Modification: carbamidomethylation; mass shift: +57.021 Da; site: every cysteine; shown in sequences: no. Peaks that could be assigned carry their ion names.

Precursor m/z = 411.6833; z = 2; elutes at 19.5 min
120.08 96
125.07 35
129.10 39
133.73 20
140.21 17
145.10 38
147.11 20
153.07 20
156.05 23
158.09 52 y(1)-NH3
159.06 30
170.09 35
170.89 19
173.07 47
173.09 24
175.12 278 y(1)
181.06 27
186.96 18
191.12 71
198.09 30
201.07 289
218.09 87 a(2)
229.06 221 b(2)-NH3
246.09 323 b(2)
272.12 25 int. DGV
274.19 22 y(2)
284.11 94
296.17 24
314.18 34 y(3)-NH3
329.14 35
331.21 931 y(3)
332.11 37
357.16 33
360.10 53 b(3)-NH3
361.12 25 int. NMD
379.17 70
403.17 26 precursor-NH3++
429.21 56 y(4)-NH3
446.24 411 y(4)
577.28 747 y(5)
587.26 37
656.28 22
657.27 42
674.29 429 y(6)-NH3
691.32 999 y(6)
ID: MNMDGVR (confidence 99%)
Elemental formula: C31H55N11O11S2 | Theoretical neutral mass: 821.3524 Da | Intensity explained: 78% | Bond coverage: 6 of 6 | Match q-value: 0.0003 | Precursor neutral mass: 821.352 Da | Order taken from the database: none

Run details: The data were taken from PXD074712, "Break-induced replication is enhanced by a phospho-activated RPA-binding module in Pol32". The study's record names Escherichia coli and Saccharomyces cerevisiae. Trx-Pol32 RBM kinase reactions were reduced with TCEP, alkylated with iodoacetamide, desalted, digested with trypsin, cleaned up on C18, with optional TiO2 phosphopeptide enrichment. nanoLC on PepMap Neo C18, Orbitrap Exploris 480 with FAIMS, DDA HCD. Sample conditions: material: recombinant Trx-Pol32 RBM (aa 248-264) fusion protein expressed in E. coli; treatment: in vitro kinase reaction with TAP-tagged Cdc7. The proteins had been digested by trypsin. These are HCD spectra acquired on Orbitrap Exploris 480.